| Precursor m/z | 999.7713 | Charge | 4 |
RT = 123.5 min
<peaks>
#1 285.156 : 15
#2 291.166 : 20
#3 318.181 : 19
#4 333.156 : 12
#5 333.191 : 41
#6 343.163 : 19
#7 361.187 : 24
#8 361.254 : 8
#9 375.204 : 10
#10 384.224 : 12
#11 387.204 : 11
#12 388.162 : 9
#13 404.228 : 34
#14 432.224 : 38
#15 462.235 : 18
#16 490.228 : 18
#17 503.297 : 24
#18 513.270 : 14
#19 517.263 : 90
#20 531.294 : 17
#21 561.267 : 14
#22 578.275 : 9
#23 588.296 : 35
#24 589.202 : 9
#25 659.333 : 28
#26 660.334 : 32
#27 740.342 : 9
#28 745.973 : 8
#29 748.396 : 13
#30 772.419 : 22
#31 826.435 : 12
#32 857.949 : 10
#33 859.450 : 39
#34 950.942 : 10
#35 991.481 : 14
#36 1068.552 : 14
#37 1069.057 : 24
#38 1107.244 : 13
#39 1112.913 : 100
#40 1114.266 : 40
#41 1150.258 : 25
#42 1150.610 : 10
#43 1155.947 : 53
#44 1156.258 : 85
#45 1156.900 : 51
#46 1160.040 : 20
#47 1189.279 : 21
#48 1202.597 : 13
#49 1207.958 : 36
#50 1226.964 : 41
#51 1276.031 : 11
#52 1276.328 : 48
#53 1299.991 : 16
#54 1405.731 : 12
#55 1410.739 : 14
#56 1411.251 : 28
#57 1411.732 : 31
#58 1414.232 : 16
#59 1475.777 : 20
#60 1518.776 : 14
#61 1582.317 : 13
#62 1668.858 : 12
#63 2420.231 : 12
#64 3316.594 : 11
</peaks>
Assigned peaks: y3 at 291.166; y5 at 517.263; y6 at 588.296; y7 at 659.333; y8 at 772.419; y9 at 859.450; y16++ at 748.396; y21++ at 1068.552; y32++ at 1668.858; y32+++ at 1112.913; y35+++ at 1207.958; y36+++ at 1226.964; b3 at 318.181; b4 at 375.204; b5 at 432.224; b6 at 531.294; b7 at 660.334; a5 at 404.228; a6 at 503.297; int. AFGG at 333.156; int. GGVE at 343.163; int. FGGV at 361.187; y21++ 13C at 1069.057
Possible sequences: {"VAFGGVEPVVSQPPRQPDRINEQPGPSNALSLAAPEGSK": "probable, 90%"}
Chemical formula: C174H279N51O57
Error: +1.5 ppm
Order not fixed by the main ion series: V1-F3, P8-D18, R19-Q23, P24-L30, P35-E36, G37-K39

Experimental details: The analysed material came from Arabidopsis thaliana. Experimental condition: material: seedlings, GFP immunoprecipitate. The digesting enzyme was trypsin. MS used: Q Exactive Plus.